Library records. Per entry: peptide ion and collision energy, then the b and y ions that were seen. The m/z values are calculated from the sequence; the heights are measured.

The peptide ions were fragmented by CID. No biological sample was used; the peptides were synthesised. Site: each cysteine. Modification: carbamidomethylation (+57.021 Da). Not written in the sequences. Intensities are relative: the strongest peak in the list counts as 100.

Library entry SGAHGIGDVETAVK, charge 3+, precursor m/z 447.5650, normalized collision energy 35
BEGIN PEAKS
145.061  1% [b2]
147.113  6% [y1]
159.113  1% [y3++]
177.082  1% [b4++]
205.593  1% [b5++]
209.637  1% [y4++]
216.098  1% [b3]
246.181  5% [y2]
262.135  4% [b6++]
274.158  3% [y5++]
290.646  1% [b7++]
317.218  9% [y3]
323.692  22% [y6++]
348.159  39% [b8++]
353.157  2% [b4]
381.206  5% [y7++]
397.693  46% [b9++]
410.178  9% [b5]
418.266  54% [y4]
462.215  26% [b10++]
466.258  1% [y9++]
494.769  1% [y10++]
512.738  4% [b11++]
523.262  15% [b6]
547.309  100% [y5]
548.257  35% [b12++]
563.299  1% [y11++]
580.284  10% [b7]
597.791  6% [b13++]
598.817  7% [y12++]
627.328  7% [y13++]
646.377  18% [y6]
695.311  49% [b8]
761.404  3% [y7]
794.379  14% [b9]
818.425  7% [y8]
923.422  1% [b10]
931.509  1% [y9]
988.531  1% [y10]
1024.469  1% [b11]
1095.506  1% [b12]
END PEAKS

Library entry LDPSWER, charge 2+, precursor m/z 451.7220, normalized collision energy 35
BEGIN PEAKS
175.119  1% [y1]
229.118  19% [b2]
289.140  1% [y4++]
304.162  1% [y2]
326.171  1% [b3]
337.666  100% [y5++]
395.180  2% [y6++]
413.203  1% [b4]
490.241  1% [y3]
577.273  1% [y4]
599.282  1% [b5]
674.326  47% [y5]
728.325  1% [b6]
789.353  1% [y6]
END PEAKS

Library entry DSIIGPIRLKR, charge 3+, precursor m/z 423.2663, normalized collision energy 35
BEGIN PEAKS
175.119  7% [y1]
203.066  3% [b2]
208.653  1% [y3++]
286.703  1% [y4++]
303.214  1% [y2]
316.150  7% [b3]
343.245  1% [y5++]
391.772  6% [y6++]
416.298  1% [y3]
420.282  1% [y7++]
426.751  1% [b8++]
429.234  1% [b4]
476.824  100% [y8++]
483.293  1% [b9++]
486.256  1% [b5]
533.366  18% [y9++]
547.340  1% [b10++]
572.399  1% [y4]
576.882  1% [y10++]
583.309  1% [b6]
685.483  1% [y5]
696.393  1% [b7]
782.536  1% [y6]
839.557  1% [y7]
852.494  1% [b8]
END PEAKS

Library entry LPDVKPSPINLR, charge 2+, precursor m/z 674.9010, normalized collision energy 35
BEGIN PEAKS
211.144  1% [b2]
288.203  1% [y2]
326.171  10% [b3]
350.211  1% [y6++]
369.213  1% [b7++]
402.246  2% [y3]
425.239  20% [b4]
462.785  7% [y8++]
474.282  1% [b9++]
512.319  14% [y9++]
515.330  1% [y4]
531.303  1% [b10++]
553.334  20% [b5]
569.833  19% [y10++]
587.845  3% [b11++]
612.383  5% [y5]
618.359  23% [y11++]
650.387  3% [b6]
699.415  3% [y6]
737.419  1% [b7]
796.468  100% [y7]
834.472  1% [b8]
924.562  16% [y8]
947.556  2% [b9]
1023.631  11% [y9]
1061.599  1% [b10]
1138.658  3% [y10]
1174.683  2% [b11]
1235.711  1% [y11]
END PEAKS

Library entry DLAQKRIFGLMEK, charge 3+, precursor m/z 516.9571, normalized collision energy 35
BEGIN PEAKS
147.113  1% [y1]
204.102  1% [y3++]
229.118  13% [b2]
276.155  2% [y2]
289.154  1% [y5++]
300.155  4% [b3]
356.709  3% [b6++]
362.689  1% [y6++]
407.196  3% [y3]
413.251  3% [b7++]
419.231  1% [y7++]
428.214  2% [b4]
486.785  3% [b8++]
497.281  9% [y8++]
515.296  1% [b9++]
520.280  1% [y4]
556.309  2% [b5]
561.329  23% [y9++]
571.838  3% [b10++]
577.301  9% [y5]
625.358  37% [y10++]
637.358  8% [b11++]
660.876  100% [y11++]
701.879  15% [b12++]
712.410  3% [b6]
717.419  5% [y12++]
724.370  6% [y6]
825.494  1% [b7]
837.454  4% [y7]
972.562  1% [b8]
993.555  1% [y8]
1029.584  1% [b9]
1121.650  1% [y9]
1142.668  1% [b10]
1249.708  1% [y10]
END PEAKS

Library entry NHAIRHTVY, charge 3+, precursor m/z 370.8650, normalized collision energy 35
BEGIN PEAKS
162.077  1% [b3++]
182.081  37% [y1]
252.109  3% [b2]
281.150  1% [y2]
323.146  1% [b3]
338.182  1% [y5++]
365.199  23% [b6++]
382.197  1% [y3]
394.724  1% [y6++]
415.723  18% [b7++]
430.243  4% [y7++]
436.230  1% [b4]
465.257  100% [b8++]
498.772  2% [y8++]
519.256  1% [y4]
592.331  1% [b5]
675.357  1% [y5]
729.390  1% [b6]
830.438  1% [b7]
END PEAKS

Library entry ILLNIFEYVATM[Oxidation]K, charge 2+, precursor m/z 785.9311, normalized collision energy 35
BEGIN PEAKS
227.175  3% [b2]
294.148  3% [y2]
340.259  4% [b3]
364.686  1% [y6++]
395.196  20% [y3]
454.302  17% [b4]
466.233  26% [y4]
502.742  1% [y8++]
559.284  1% [y9++]
565.301  12% [y5]
567.386  21% [b5]
616.305  1% [y10++]
672.847  16% [y11++]
714.455  6% [b6]
728.365  23% [y6]
729.389  9% [y12++]
843.497  5% [b7]
857.407  25% [y7]
1004.476  100% [y8]
1006.561  7% [b8]
1105.629  16% [b9]
1117.560  15% [y9]
1176.666  13% [b10]
1231.603  23% [y10]
1277.714  1% [b11]
1344.687  18% [y11]
1424.749  1% [b12]
1457.771  1% [y12]
END PEAKS

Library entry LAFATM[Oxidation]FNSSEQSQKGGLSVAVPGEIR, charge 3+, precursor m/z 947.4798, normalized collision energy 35
BEGIN PEAKS
288.203  3% [y2]
332.197  2% [b3]
335.698  1% [y6++]
371.216  4% [y7++]
403.234  8% [b4]
417.246  1% [y3]
464.267  3% [y9++]
474.267  4% [y4]
504.282  6% [b5]
520.809  1% [y10++]
549.319  6% [y11++]
571.320  100% [y5]
641.878  17% [y13++]
651.317  11% [b6]
670.388  37% [y6]
741.425  58% [y7]
749.423  21% [y15++]
798.385  17% [b7]
813.452  19% [y16++]
840.494  55% [y8]
872.404  25% [b16++]
900.915  15% [b17++]
912.428  28% [b8]
921.489  26% [y18++]
927.526  79% [y9]
957.457  16% [b18++]
965.005  21% [y19++]
999.460  12% [b9]
1000.973  15% [b19++]
1040.610  17% [y10]
1050.507  54% [b20++]
1086.026  40% [b21++]
1086.492  40% [b10]
1095.561  60% [y21++]
1097.631  16% [y11]
1135.560  70% [b22++]
1154.653  22% [y12]
1169.079  31% [y22++]
1184.086  42% [b23++]
1212.597  3% [b24++]
1219.603  48% [y23++]
1255.121  27% [y24++]
1277.118  12% [b25++]
1282.748  8% [y13]
1328.655  22% [y25++]
1333.660  17% [b26++]
1343.594  8% [b12]
1364.174  5% [y26++]
1410.806  3% [y14]
1430.626  1% [b13]
1497.838  3% [y15]
1558.684  12% [b14]
1625.897  1% [y16]
1743.801  4% [b16]
1800.822  1% [b17]
1841.972  1% [y18]
END PEAKS

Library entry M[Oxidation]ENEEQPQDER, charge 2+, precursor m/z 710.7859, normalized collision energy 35
BEGIN PEAKS
277.085  4% [b2]
304.162  10% [y2]
391.128  3% [b3]
419.188  6% [y3]
451.204  1% [y7++]
515.725  1% [y8++]
520.171  10% [b4]
547.247  2% [y4]
572.747  1% [y9++]
637.268  1% [y10++]
644.300  100% [y5]
649.213  16% [b5]
772.358  21% [y6]
777.272  37% [b6]
874.325  1% [b7]
901.401  12% [y7]
1002.383  4% [b8]
1030.444  6% [y8]
1117.410  8% [b9]
1144.487  9% [y9]
1246.453  2% [b10]
1273.529  1% [y10]
END PEAKS

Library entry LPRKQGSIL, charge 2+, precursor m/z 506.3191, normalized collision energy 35
BEGIN PEAKS
211.144  2% [b2]
245.186  4% [y2]
248.174  1% [b4++]
312.203  1% [b5++]
323.200  1% [y6++]
332.218  1% [y3]
340.714  4% [b6++]
367.245  3% [b3]
384.230  34% [b7++]
389.239  1% [y4]
401.251  3% [y7++]
440.772  100% [b8++]
449.777  51% [y8++]
495.340  5% [b4]
517.298  1% [y5]
623.399  10% [b5]
645.393  3% [y6]
680.420  5% [b6]
767.452  16% [b7]
801.494  2% [y7]
880.536  2% [b8]
898.547  2% [y8]
END PEAKS

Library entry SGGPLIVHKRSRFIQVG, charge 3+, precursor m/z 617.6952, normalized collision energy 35
BEGIN PEAKS
175.108  1% [y2]
202.082  4% [b3]
299.135  2% [b4]
303.166  4% [y3]
360.214  9% [y6++]
381.219  3% [b8++]
412.219  14% [b5]
416.250  4% [y4]
445.266  7% [b9++]
481.780  12% [y8++]
523.317  22% [b10++]
525.303  34% [b6]
566.833  8% [b11++]
614.357  1% [y10++]
624.372  1% [b7]
644.883  4% [b12++]
663.891  100% [y11++]
718.418  4% [b13++]
719.420  5% [y6]
720.433  71% [y12++]
761.430  7% [b8]
774.960  17% [b14++]
776.975  65% [y13++]
806.452  5% [y7]
825.502  93% [y14++]
838.989  63% [b15++]
854.012  57% [y15++]
882.523  26% [y16++]
888.523  2% [b16++]
889.525  5% [b9]
962.553  1% [y8]
1045.626  10% [b10]
1090.648  1% [y9]
1132.659  1% [b11]
END PEAKS

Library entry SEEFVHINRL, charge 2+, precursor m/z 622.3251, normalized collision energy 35
BEGIN PEAKS
217.082  13% [b2]
288.203  4% [y2]
326.698  9% [y5++]
346.124  18% [b3]
376.232  6% [y6++]
402.246  38% [y3]
421.706  1% [b7++]
449.767  11% [y7++]
493.193  20% [b4]
514.288  32% [y8++]
515.330  42% [y4]
556.778  37% [b9++]
578.809  2% [y9++]
592.261  15% [b5]
652.389  100% [y5]
729.320  20% [b6]
751.457  28% [y6]
842.404  18% [b7]
898.526  14% [y7]
956.447  3% [b8]
1027.568  7% [y8]
1112.548  1% [b9]
END PEAKS

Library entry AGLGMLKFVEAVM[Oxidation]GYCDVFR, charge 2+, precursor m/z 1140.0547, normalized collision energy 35
BEGIN PEAKS
322.187  1% [y2]
421.256  19% [y3]
430.212  11% [b5]
523.789  1% [b10++]
536.283  8% [y4]
543.296  28% [b6]
559.307  5% [b11++]
608.842  2% [b12++]
617.273  5% [y10++]
671.391  22% [b7]
681.794  1% [y11++]
682.359  4% [b13++]
696.313  22% [y5]
710.870  1% [b14++]
731.329  2% [y12++]
792.402  3% [b15++]
818.459  42% [b8]
859.377  17% [y6]
868.910  8% [y14++]
872.417  4% [b16++]
916.398  74% [y7]
917.528  75% [b9]
925.452  18% [y15++]
929.930  6% [b17++]
979.465  3% [b18++]
1046.570  51% [b10]
1052.999  7% [b19++]
1063.434  68% [y8]
1104.536  12% [y19++]
1117.607  59% [b11]
1162.502  33% [y9]
1216.676  43% [b12]
1233.539  69% [y10]
1362.582  76% [y11]
1363.711  62% [b13]
1420.733  13% [b14]
1461.650  70% [y12]
1583.796  11% [b15]
1608.719  100% [y13]
1736.813  28% [y14]
1743.827  6% [b16]
1849.898  9% [y15]
1858.854  18% [b17]
1957.922  5% [b18]
END PEAKS